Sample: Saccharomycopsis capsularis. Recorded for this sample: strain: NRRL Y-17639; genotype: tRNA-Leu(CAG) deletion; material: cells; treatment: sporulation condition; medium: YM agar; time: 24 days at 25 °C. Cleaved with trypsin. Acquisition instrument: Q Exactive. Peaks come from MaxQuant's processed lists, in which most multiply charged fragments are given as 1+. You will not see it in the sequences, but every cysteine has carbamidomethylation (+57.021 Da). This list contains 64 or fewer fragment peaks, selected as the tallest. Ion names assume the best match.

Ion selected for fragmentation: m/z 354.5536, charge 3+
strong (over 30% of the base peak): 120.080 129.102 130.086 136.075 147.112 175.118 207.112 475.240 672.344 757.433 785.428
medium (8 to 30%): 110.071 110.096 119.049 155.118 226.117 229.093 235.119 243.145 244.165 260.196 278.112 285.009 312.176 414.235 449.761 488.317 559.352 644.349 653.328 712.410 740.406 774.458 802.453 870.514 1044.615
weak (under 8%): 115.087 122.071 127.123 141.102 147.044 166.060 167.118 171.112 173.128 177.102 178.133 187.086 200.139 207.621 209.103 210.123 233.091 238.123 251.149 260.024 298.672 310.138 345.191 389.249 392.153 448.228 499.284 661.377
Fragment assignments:
- imm H, 110.071
- a1+, 127.123
- y1-H2O+, 129.102
- y1-NH3+, 130.086
- y1+, 147.112
- b1+, 155.118
- y2+, 260.196
- b3-NH3+, 310.138
- b6++, 345.191
- b8-NH3++, 449.761
- b6-NH3+, 672.344
- a7+, 774.458
- b7-NH3+, 785.428
- b7+, 802.453
Best candidate: [Delta:H(2)C(2)]-KGDKPHLLK
Confidence: about even, 60%